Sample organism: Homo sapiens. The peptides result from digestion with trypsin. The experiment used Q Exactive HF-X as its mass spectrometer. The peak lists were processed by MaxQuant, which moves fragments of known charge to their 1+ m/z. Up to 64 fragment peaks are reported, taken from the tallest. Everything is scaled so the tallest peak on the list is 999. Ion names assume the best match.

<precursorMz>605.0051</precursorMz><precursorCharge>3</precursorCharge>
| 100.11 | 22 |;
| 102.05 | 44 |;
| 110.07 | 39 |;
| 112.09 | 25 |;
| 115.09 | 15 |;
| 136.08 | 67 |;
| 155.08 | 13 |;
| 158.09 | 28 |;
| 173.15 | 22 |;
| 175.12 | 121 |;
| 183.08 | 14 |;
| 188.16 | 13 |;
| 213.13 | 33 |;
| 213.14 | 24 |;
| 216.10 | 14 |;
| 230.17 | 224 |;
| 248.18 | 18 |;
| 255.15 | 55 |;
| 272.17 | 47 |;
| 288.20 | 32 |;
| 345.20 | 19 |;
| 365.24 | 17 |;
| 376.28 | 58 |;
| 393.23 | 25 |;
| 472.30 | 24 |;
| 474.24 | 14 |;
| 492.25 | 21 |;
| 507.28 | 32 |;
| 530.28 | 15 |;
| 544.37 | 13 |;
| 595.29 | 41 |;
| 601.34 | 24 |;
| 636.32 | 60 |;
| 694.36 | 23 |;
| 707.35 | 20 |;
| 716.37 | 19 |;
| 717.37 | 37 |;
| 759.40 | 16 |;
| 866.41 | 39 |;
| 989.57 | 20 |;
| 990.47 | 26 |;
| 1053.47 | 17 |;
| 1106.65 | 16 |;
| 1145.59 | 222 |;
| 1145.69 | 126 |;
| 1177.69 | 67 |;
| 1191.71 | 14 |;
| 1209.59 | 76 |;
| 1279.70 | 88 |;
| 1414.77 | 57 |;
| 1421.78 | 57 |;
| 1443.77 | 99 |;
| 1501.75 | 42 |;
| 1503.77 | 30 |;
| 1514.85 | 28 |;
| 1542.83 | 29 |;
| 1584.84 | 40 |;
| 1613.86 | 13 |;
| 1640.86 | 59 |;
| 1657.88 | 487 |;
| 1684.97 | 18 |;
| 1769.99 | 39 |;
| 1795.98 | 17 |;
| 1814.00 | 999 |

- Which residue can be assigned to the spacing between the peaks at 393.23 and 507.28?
  With a residue mass of 114.04, asparagine (N) matches the gap of 114.05.

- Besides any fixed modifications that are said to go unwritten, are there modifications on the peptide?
  Yes, the peptide has a TMT 6/10/11-plex tag on the N-terminus and a TMT 6/10/11-plex tag on K8.

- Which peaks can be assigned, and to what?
  y1 at 175.12 | y2 at 272.17 | y8 at 1106.65 | y9 at 1177.69 | b1 at 393.23 | b2 at 507.28 | b3 at 636.32 | b4 at 707.35 | b8 at 1279.70 | y1-NH3 at 158.09 | y2-NH3 at 255.15 | a1 at 365.24 | Imm-E at 102.05 | Imm-R-NH3 at 112.09 | Imm-Y at 136.08 | whole tag at 230.17

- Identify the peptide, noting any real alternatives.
  (tmt)-YNEATGGK(tmt)YVPR (99%)

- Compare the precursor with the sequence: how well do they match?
  The mass error is -0.1 ppm, as the calculated m/z is 605.0051.

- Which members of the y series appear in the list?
  y1, y2, y8 and y9.

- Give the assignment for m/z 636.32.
  The peak at m/z 636.32 is the ion b3, which here means the first 3 residues (YNE), charge 1+.

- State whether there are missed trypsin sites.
  1, C-terminal to K8.